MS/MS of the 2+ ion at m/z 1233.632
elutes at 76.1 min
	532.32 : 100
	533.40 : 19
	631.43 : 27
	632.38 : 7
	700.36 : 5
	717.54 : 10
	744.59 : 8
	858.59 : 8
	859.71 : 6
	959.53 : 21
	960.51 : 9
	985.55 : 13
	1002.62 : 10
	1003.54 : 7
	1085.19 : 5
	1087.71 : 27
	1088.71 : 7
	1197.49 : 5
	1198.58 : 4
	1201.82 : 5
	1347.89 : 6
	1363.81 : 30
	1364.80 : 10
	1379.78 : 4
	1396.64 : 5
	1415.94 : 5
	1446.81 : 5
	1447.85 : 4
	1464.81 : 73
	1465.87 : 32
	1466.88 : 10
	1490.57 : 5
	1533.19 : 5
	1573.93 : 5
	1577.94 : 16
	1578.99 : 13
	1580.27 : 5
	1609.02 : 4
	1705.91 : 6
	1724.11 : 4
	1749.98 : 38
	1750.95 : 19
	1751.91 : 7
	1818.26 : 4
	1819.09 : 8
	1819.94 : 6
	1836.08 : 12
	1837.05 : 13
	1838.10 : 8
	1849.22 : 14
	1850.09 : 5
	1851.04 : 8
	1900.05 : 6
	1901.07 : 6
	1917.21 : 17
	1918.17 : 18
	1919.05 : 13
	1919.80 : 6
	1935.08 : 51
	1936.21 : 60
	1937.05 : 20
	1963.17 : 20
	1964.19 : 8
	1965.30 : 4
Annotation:
- 532.32: y(4)
- 631.43: y(5)
- 744.59: y(6)
- 858.59: y(7)
- 959.53: y(8)
- 1087.71: y(9)
- 1363.81: y(11)
- 1464.81: y(12)
- 1577.94: y(13)
- 1749.98: y(14)
- 1849.22: y(15)
- 1963.17: y(16)
- 717.54: b(7)
- 1002.62: b(9)
- 1379.78: b(12)
- 1609.02: b(14)
- 1836.08: b(16)
- 1935.08: b(17)
- 1446.81: y(12)-18
- 700.36: b(7)-17
- 985.55: b(9)-17
- 1705.91: b(15)-17
- 1819.09: b(16)-17
- 533.40: y(4) M+1
- 632.38: y(5) M+1
- 960.51: y(8) M+1
- 1003.54: b(9) M+1
- 1088.71: y(9) M+1
- 1364.80: y(11) M+1
- 1465.87: y(12) M+1
- 1578.99: y(13) M+1
- 1750.95: y(14) M+1
- 1819.94: b(16)-17 M+1
- 1837.05: b(16) M+1
- 1850.09: y(15) M+1
- 1936.21: b(17) M+1
- 1964.19: y(16) M+1
Putative IDs:
1) FDGALNVD(cam)ITEFQTNLVPYPR, fairly confident
Modified residues: carbamidomethylation on D8 | Molecular formula: C112H168N28O35 | Monoisotopic mass: 2465.2227 Da | Neutral mass: 2465.249 Da | Order not fixed by the main ion series: F1-L5, E11-F12, P18-R21

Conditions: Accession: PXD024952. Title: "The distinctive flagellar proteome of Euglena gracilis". This one is from Euglena gracilis. Sample conditions: strain: Z1; medium: Hutner's medium; material: flagellar fraction. Proteins were cut into peptides with trypsin. Acquisition details: instrument LTQ Orbitrap Velos, fragmentation CID. MS2 resolution: low (0.5 m/z tolerance).